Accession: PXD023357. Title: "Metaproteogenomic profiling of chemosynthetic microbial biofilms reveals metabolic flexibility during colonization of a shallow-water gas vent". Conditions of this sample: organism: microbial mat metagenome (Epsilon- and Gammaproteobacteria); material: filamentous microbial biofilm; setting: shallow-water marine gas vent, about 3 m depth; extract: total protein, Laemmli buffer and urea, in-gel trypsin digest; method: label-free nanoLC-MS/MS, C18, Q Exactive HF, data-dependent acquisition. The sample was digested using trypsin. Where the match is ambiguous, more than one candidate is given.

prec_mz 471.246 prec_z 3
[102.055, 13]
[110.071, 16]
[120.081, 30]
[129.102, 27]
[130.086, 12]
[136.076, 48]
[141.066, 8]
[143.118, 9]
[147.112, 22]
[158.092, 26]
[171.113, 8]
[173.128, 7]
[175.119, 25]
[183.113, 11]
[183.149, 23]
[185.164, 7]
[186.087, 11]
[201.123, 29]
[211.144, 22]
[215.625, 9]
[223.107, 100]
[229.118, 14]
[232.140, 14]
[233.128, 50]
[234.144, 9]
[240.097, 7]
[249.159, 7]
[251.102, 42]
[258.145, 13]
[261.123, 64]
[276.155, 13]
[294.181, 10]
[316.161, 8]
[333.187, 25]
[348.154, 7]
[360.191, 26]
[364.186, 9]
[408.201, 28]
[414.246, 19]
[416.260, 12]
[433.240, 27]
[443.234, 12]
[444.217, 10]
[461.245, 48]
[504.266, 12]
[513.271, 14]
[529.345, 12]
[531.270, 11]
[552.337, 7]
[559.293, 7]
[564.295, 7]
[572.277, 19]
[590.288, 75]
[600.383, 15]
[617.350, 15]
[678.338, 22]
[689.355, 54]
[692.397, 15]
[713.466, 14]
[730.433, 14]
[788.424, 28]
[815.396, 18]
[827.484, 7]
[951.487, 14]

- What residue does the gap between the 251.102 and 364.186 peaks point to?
  The interval measures 113.084 and matches leucine or isoleucine (L/I), residue mass 113.084.

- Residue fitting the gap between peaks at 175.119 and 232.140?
  Between the peaks lies a gap of 57.021, matching glycine (G), for which the residue mass is 57.021.

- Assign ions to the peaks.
    102.055 imm E
  136.076 imm Y
  158.092 y1-NH3
  175.119 y1
  183.149 internal-IP-CO
  201.123 internal-VE-CO
  211.144 internal-IP
  223.107 a2
  229.118 internal-VE
  232.140 y2
  233.128 internal-PY-CO
  251.102 b2
  261.123 internal-PY
  316.161 y3-NH3
  333.187 y3
  360.191 internal-PYV
  364.186 b3
  443.234 y4-H2O
  444.217 y4-NH3
  572.277 y5-H2O
  590.288 y5
  689.355 y6
  788.424 y7
  951.487 b8

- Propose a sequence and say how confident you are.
  1) SYIPYVVEQTGR (0.99)

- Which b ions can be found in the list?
  b2, b3 and b8.